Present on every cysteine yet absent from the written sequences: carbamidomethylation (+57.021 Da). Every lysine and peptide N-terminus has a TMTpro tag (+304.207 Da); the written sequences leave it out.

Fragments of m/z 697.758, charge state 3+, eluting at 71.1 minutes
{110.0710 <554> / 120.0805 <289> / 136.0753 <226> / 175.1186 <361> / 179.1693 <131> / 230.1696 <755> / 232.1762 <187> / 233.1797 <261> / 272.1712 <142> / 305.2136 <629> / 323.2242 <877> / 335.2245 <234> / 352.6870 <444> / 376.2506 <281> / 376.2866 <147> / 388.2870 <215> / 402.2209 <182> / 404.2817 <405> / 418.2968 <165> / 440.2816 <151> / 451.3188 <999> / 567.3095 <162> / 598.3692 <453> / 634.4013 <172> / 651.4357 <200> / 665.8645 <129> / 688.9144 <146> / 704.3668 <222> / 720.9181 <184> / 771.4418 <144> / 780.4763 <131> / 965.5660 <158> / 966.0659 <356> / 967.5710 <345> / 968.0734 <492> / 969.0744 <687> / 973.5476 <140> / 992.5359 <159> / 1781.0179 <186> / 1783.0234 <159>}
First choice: AGGKEFLETVK
Confidence: 0.99
Matched intensity: 25% | From protein: Core histone macro-H2A.2 (MACROH2A2, Q9P0M6)
Annotated peaks:
ion	m/z
immonium F	120.0805
whole tag	305.2136
b1+	376.2506
y1+	451.3188
y3-NH3+	634.4013
y3+	651.4357
b8++	720.9181
b9++	771.4418
y4+	780.4763

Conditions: Sample organism: Homo sapiens. Digested with trypsin. MS2 spectra: HCD, acquired on Orbitrap Exploris 480.